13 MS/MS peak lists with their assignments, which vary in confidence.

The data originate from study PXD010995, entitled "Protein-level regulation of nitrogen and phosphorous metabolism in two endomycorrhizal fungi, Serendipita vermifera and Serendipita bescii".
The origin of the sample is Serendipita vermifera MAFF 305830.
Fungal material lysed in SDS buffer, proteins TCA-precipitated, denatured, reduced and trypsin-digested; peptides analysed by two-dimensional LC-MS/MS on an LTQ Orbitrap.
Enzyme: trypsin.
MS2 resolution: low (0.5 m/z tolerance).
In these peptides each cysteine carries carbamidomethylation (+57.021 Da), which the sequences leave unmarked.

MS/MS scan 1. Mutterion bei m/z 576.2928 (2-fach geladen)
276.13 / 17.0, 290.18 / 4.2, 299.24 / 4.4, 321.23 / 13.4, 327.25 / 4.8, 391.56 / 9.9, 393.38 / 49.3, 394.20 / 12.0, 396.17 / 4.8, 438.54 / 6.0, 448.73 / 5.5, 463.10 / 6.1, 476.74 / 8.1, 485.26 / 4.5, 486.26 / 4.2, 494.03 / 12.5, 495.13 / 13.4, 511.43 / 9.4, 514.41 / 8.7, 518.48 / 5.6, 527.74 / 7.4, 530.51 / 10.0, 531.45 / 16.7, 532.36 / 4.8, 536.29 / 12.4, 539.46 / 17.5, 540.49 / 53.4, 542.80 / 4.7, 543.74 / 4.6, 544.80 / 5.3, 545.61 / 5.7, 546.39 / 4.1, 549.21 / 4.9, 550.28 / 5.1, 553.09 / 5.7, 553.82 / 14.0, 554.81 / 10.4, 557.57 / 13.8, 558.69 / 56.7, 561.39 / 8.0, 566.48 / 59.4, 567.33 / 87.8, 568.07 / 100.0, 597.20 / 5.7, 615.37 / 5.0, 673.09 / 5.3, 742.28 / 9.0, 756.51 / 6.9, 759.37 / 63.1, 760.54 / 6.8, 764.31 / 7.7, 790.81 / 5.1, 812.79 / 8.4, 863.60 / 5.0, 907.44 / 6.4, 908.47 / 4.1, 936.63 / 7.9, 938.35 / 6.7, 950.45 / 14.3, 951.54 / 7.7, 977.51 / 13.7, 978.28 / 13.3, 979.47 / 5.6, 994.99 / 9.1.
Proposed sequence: AIADALASQNR with a sodium ion in place of a proton (+21.982 Da); the site is not settled
Conf.: 45%
Other possibilities: SSSGSSIASGRR (prob. 5%); anything else (prob. 50%)
Identified fragments under the best match:
759.37 → y7
393.38 → b4
863.60 → b9
977.51 → b10
950.45 → y9-NH3
567.33 → precursor-H2O^2
394.20 → b4 13C
760.54 → y7 13C
951.54 → y9-NH3 13C

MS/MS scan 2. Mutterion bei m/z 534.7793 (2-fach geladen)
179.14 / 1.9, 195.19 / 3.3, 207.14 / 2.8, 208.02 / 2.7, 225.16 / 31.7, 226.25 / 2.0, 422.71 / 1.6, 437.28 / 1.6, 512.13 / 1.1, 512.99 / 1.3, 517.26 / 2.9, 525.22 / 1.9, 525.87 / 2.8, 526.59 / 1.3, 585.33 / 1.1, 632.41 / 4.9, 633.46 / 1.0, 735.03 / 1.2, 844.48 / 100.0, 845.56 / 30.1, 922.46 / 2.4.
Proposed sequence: SDAKTRAAAR + a sodium ion in place of a proton (+21.982 Da) (site open)
Conf.: 30%
Other possibilities: anything else (prob. 70%)
Identified fragments:
844.48 → y8
225.16 → b2
525.22 → b5
207.14 → b2-H2O
525.87 → precursor-H2O^2
845.56 → y8 13C

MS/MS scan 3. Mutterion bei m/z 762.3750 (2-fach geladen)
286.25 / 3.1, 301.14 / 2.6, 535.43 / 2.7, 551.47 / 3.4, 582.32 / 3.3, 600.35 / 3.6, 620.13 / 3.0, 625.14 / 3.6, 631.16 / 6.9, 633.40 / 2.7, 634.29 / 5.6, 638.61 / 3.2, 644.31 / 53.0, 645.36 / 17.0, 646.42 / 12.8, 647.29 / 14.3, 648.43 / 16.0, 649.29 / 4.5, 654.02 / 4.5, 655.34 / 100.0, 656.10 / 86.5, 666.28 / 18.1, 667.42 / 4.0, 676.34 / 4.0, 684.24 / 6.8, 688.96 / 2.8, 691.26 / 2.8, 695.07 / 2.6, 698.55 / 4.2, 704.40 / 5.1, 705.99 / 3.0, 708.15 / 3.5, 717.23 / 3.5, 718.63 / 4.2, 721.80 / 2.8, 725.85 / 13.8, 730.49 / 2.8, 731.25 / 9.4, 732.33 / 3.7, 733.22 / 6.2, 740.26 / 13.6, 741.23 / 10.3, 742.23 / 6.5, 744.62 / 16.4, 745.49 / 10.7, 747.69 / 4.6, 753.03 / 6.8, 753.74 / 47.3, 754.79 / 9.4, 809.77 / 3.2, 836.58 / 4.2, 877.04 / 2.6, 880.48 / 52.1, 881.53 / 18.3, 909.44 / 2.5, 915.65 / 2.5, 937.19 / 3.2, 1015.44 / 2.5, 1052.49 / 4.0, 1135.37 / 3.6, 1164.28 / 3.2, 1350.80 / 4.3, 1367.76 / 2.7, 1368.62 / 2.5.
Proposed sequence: not identified

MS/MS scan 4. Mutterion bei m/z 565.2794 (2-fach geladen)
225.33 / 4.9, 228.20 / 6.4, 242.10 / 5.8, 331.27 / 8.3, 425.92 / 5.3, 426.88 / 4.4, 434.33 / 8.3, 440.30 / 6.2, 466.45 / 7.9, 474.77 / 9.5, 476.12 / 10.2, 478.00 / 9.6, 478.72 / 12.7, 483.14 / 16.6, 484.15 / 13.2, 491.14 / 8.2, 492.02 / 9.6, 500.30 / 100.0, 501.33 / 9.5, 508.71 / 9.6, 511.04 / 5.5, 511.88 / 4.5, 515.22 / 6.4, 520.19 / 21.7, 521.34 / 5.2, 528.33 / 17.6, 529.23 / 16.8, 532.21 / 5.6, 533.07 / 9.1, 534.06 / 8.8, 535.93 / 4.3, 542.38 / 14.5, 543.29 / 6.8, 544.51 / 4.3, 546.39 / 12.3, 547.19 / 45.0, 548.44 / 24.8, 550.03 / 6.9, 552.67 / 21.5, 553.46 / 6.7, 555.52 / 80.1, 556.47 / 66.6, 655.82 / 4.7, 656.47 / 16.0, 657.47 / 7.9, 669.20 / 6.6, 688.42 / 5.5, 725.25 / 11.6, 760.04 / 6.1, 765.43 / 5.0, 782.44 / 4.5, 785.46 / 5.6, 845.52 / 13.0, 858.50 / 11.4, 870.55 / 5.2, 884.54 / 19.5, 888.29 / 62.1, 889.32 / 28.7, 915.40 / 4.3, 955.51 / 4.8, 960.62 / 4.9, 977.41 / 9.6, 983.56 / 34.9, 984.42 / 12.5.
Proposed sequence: IQYGGDEVVK with a sodium ion in place of a proton (+21.982 Da); the site is not settled
Conf.: 90%
Other possibilities: none in contention
Species: Serendipita vermifera
Identified fragments:
725.25 → y7
888.29 → y8
242.10 → b2
656.47 → b6
785.46 → b7
884.54 → b8
983.56 → b9
228.20 → y2-H2O
870.55 → y8-H2O
225.33 → b2-NH3
434.33 → a4
955.51 → a9
657.47 → b6 13C
889.32 → y8 13C
984.42 → b9 13C

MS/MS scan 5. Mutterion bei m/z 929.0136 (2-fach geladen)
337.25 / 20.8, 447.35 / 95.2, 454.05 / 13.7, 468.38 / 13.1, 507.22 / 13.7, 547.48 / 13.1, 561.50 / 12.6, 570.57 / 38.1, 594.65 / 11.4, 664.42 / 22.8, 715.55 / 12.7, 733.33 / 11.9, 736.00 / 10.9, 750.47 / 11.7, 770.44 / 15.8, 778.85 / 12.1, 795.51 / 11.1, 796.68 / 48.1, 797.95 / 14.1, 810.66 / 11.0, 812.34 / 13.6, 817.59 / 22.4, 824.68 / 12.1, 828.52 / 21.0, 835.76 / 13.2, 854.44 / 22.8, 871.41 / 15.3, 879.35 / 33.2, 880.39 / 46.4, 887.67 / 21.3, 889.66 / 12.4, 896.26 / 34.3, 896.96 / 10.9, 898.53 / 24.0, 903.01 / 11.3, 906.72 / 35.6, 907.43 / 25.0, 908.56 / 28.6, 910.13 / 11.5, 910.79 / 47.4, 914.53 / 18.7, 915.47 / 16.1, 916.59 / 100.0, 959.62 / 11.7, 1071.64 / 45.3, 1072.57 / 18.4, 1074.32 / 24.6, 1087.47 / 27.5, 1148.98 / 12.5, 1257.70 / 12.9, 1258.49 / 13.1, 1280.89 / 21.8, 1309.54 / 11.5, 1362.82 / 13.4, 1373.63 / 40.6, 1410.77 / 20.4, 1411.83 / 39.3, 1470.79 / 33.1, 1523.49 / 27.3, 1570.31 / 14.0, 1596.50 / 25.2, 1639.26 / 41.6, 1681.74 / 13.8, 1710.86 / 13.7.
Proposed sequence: STVVVNGQ[+0.9840]FPGPLISVNK
Conf.: 55%
Other possibilities: STVVVN[+0.9840]GQFPGPLISVNK (prob. 10%); anything else (prob. 35%)
Identified fragments under the best match:
447.35 → y4
770.44 → y7
1071.64 → y10
1257.70 → y12
1470.79 → y14
736.00 → y14^2
1087.47 → b11
1410.77 → b14
1710.86 → b17
907.43 → y9-NH3
468.38 → b5-H2O
1072.57 → y10 13C

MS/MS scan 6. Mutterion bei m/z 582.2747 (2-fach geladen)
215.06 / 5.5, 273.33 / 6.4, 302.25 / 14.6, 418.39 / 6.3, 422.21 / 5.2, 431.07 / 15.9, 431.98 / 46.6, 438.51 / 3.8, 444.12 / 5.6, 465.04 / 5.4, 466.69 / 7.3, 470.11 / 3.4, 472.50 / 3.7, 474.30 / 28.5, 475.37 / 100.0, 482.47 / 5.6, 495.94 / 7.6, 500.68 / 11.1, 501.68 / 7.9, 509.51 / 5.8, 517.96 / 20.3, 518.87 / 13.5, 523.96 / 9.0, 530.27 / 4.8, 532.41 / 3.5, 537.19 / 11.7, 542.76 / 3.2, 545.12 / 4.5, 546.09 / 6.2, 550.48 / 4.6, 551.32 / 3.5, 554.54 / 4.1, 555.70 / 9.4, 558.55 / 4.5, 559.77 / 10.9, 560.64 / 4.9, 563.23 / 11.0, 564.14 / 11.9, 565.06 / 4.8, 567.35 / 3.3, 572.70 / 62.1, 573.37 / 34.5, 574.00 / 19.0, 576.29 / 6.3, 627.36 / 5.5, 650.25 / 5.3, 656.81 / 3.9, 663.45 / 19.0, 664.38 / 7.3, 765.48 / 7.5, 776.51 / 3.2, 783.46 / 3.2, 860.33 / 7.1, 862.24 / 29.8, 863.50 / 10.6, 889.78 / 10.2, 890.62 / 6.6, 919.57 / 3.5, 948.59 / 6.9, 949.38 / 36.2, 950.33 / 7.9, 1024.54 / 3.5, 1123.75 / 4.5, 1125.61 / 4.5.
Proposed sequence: FPGYDTEGKK + a sodium ion in place of a proton (+21.982 Da) (site open)
Conf.: 40%
Other possibilities: anything else (prob. 60%)
Identified fragments:
862.24 → y7
431.98 → y7^2
919.57 → y8
302.25 → b3
573.37 → precursor-H2O^2

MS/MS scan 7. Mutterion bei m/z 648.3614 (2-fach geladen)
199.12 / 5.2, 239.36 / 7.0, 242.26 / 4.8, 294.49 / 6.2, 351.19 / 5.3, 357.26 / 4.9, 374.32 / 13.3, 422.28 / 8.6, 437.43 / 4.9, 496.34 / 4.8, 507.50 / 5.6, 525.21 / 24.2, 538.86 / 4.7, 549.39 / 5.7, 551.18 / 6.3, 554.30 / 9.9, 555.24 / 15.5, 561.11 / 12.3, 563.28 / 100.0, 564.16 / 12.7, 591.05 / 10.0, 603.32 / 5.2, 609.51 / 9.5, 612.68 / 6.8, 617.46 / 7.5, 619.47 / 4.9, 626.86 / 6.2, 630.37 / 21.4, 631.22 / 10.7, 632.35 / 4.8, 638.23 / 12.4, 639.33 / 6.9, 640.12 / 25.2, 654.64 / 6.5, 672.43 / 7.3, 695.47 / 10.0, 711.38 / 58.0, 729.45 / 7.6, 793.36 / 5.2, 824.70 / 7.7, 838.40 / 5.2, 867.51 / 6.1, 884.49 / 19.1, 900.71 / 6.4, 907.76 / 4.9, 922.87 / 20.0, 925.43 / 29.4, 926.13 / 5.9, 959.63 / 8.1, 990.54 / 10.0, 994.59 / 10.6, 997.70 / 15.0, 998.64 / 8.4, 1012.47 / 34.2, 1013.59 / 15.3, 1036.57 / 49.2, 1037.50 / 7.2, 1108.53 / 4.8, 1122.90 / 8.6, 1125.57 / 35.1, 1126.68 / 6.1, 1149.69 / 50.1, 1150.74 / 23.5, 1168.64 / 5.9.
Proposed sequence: AVISTLSVENLK with a sodium ion in place of a proton (+21.982 Da); the site is not settled
Conf.: 90%
Other possibilities: none in contention
Species: Serendipita vermifera
Identified fragments:
374.32 → y3
525.21 → y4
711.38 → y6
925.43 → y8
1012.47 → y9
1125.57 → y10
563.28 → y10^2
672.43 → b7
1036.57 → b10
1149.69 → b11
242.26 → y2-H2O
357.26 → y3-NH3
994.59 → y9-H2O
1108.53 → y10-NH3
554.30 → y10-H2O^2
1013.59 → y9 13C
1037.50 → b10 13C
1126.68 → y10 13C
1150.74 → b11 13C

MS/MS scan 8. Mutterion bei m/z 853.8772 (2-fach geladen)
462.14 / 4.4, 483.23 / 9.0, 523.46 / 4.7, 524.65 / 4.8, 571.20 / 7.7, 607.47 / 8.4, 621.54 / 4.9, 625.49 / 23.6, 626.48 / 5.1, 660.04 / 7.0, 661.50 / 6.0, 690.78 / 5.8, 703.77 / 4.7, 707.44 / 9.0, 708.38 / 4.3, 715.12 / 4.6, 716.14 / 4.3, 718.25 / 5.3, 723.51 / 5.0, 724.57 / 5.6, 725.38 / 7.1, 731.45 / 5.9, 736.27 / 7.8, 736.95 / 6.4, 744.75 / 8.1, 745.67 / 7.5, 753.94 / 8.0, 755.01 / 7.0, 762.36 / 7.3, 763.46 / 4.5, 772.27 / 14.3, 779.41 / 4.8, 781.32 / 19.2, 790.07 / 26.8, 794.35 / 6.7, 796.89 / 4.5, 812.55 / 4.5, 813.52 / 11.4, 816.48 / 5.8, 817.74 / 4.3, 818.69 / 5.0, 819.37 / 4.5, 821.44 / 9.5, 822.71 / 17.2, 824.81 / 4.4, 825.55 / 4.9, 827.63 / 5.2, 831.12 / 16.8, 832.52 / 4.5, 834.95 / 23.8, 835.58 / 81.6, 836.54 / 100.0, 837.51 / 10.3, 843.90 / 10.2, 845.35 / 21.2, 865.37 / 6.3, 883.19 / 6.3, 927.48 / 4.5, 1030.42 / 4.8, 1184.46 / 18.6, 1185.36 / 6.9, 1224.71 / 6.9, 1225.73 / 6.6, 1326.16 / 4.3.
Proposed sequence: no reliable match

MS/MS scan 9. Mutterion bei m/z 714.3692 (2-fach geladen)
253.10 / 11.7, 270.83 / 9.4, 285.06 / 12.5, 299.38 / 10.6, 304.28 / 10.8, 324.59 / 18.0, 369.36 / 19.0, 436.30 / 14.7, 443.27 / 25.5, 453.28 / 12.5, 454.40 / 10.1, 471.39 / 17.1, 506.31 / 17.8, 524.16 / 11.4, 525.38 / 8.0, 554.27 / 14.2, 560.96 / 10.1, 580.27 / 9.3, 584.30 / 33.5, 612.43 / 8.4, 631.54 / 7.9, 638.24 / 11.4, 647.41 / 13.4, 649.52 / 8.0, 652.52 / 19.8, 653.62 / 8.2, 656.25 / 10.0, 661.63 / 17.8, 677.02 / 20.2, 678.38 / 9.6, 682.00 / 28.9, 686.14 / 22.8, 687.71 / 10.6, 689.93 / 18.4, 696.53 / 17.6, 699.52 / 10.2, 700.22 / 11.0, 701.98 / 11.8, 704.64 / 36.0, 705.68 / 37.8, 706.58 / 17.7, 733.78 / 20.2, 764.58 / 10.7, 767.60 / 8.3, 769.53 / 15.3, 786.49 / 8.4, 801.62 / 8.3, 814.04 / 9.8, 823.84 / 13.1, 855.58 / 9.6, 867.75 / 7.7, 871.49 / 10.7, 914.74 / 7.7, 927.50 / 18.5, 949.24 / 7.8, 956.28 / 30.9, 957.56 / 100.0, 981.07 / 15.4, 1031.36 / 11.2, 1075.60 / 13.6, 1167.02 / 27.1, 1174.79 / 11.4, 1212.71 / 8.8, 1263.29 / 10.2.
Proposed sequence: no confident match

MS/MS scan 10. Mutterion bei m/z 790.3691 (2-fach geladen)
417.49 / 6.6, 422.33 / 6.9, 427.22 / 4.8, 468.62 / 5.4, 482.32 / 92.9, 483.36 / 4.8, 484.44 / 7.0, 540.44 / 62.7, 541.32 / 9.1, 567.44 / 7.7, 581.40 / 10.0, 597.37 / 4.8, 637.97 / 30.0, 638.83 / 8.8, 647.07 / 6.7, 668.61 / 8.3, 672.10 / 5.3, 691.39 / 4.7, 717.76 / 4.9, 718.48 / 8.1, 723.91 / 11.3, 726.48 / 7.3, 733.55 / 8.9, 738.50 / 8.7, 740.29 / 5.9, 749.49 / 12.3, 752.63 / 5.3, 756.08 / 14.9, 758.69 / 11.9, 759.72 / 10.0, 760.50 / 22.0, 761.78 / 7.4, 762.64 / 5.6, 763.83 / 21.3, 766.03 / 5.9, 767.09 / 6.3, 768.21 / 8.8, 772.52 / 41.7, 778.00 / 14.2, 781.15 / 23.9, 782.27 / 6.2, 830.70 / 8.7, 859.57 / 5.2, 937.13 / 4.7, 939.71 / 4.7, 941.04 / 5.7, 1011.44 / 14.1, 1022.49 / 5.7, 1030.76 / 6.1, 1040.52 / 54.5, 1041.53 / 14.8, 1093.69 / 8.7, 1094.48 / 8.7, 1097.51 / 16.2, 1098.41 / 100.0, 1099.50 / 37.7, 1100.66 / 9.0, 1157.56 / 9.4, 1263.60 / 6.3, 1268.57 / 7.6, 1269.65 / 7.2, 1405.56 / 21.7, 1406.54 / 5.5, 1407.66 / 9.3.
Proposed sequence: LMTGDGWVTDLGHR and a sodium ion in place of a proton (+21.982 Da), position not fixed by the fragments
Conf.: 90%
Other possibilities: none in contention
Species: Serendipita vermifera
Identified fragments:
482.32 → y4
1040.52 → y9
668.61 → y12^2
1098.41 → b10
1268.57 → b12
1405.56 → b13
1022.49 → y9-H2O
483.36 → y4 13C
1041.53 → y9 13C
1099.50 → b10 13C
1269.65 → b12 13C
1406.54 → b13 13C

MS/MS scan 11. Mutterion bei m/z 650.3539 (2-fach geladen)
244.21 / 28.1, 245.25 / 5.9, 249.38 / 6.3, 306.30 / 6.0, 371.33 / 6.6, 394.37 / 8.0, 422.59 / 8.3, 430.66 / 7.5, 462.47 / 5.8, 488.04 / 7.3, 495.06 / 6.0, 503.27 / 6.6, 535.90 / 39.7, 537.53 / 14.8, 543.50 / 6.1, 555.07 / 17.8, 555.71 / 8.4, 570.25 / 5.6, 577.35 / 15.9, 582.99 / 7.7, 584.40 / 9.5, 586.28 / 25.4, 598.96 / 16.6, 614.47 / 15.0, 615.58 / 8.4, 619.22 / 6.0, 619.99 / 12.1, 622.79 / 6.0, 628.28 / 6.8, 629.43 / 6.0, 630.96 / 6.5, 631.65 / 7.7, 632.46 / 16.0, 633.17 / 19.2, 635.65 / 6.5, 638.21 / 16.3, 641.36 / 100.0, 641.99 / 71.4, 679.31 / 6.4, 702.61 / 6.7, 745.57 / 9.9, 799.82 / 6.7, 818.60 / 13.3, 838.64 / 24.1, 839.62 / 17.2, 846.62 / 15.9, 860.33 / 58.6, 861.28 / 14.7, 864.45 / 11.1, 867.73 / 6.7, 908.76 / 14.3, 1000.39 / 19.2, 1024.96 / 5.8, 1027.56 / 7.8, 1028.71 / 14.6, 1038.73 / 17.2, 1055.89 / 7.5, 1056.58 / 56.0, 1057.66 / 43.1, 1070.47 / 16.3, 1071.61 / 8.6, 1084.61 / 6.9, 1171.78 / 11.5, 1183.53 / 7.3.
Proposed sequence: AGTPLPGETPLPK + a sodium ion in place of a proton (+21.982 Da) (site open)
Conf.: 90%
Other possibilities: none in contention
Species: Serendipita vermifera
Identified fragments:
244.21 → y2
860.33 → y8
1070.47 → y10
535.90 → y10^2
1171.78 → y11
586.28 → y11^2
846.62 → b9
1056.58 → b11
745.57 → b8 or y7-H2O
641.36 → precursor-H2O^2
861.28 → y8 13C
1057.66 → b11 13C
1071.61 → y10 13C

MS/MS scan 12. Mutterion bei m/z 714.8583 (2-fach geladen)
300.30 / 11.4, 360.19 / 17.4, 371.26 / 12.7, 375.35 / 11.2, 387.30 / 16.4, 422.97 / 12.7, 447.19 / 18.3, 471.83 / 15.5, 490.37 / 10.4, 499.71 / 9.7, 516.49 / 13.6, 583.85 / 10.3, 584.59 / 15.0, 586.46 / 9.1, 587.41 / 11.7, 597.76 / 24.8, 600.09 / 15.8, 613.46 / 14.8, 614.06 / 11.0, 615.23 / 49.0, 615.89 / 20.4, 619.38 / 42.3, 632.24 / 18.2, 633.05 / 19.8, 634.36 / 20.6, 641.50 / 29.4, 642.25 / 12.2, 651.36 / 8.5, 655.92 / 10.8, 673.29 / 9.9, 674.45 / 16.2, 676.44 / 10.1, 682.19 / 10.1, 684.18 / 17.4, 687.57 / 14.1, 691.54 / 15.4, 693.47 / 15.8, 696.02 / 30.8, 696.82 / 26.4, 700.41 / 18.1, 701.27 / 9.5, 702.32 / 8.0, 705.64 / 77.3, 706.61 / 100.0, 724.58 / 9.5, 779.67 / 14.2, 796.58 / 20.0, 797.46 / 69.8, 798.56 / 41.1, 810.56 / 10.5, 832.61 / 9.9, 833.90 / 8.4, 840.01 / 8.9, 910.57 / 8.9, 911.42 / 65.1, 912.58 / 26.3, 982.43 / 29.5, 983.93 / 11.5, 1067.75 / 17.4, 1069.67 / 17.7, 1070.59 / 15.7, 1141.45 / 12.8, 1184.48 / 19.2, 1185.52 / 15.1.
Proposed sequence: FPDSANSPPQ[+0.9840]VLR
Conf.: 98%
Other possibilities: none in contention
Monoisotopic mass: 1427.7045 Da; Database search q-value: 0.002; Species: Serendipita vermifera
Identified fragments:
387.30 → y3
516.49 → y4
613.46 → y5
797.46 → y7
911.42 → y8
982.43 → y9
1069.67 → y10
1184.48 → y11
641.50 → y12^2
360.19 → b3
447.19 → b4
632.24 → b6
1141.45 → b11
615.23 → b6-NH3
705.64 → precursor-H2O^2
798.56 → y7 13C
912.58 → y8 13C
1185.52 → y11 13C

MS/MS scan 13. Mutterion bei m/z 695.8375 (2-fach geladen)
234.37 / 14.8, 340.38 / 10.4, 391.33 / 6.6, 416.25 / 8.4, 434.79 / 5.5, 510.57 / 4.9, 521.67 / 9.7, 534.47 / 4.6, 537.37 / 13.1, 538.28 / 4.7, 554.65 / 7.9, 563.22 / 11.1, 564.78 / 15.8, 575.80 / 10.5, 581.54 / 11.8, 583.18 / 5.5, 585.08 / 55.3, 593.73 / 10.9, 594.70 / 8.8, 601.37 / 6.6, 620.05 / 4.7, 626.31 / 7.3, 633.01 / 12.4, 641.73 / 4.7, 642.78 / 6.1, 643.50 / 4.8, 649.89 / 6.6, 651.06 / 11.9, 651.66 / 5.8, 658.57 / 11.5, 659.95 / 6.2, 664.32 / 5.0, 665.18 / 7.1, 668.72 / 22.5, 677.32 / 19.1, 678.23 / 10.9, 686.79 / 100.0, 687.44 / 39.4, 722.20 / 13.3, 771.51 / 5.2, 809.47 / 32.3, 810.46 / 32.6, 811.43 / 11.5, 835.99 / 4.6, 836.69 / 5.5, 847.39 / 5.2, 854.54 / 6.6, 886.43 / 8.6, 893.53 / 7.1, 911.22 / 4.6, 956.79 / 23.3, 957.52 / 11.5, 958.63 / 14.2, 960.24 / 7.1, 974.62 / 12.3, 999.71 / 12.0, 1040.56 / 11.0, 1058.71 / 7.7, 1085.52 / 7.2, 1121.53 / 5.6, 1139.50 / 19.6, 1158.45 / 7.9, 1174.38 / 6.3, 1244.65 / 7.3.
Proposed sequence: FGTQ[+0.9840]FSGQGFVSK
Conf.: 40%
Other possibilities: FGTQFSGQ[+0.9840]GFVSK (prob. 40%); anything else (prob. 20%)
Identified fragments under the best match:
234.37 → y2
537.37 → y5
722.20 → y7
809.47 → y8
1085.52 → y10
593.73 → y11^2
854.54 → b8
1244.65 → b12
585.08 → y11-H2O^2
893.53 → b9-H2O
1040.56 → b10-H2O
1139.50 → b11-H2O
686.79 → precursor-H2O^2
538.28 → y5 13C